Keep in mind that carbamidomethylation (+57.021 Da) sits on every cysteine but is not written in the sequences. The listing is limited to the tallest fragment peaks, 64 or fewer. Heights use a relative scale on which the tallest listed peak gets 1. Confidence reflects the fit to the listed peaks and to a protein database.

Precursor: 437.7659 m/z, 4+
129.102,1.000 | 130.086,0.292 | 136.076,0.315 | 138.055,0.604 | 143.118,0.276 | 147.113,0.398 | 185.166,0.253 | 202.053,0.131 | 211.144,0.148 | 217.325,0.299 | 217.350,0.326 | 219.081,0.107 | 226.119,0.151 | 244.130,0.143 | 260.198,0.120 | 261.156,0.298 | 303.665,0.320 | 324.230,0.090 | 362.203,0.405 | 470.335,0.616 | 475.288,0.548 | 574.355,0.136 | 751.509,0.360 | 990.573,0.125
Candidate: LVDHKVAVAGIAVITNK
P(correct): 90%
Modified residues: none
Precursor mass error: -0.6 ppm
From protein: Phosphate-binding protein (IGS65_002585, A0AAX1K3K2)
Protein positions: 99-115
Protein's organism: Streptococcus mutans
Precursor neutral mass: 1747.034 Da
Residues the ladder does not order: L1-G10, I11-A12
Identified fragments:
mz,ion
147.113,y1
261.156,y2
362.203,y3
475.288,y4
574.355,y5
990.573,b10
129.102,y1-18
130.086,y1-17
244.130,y2-17
185.166,a2

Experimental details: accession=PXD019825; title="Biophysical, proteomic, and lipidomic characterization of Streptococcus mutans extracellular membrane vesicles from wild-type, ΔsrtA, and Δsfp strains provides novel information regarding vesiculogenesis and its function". Taxon: Streptococcus mutans serotype C. Conditions of this sample: material: cytoplasmic membrane; medium: Terleckyj defined medium; genotype: wild type. Protein cleavage by trypsin. For these measurements the instrument was Q Exactive HF.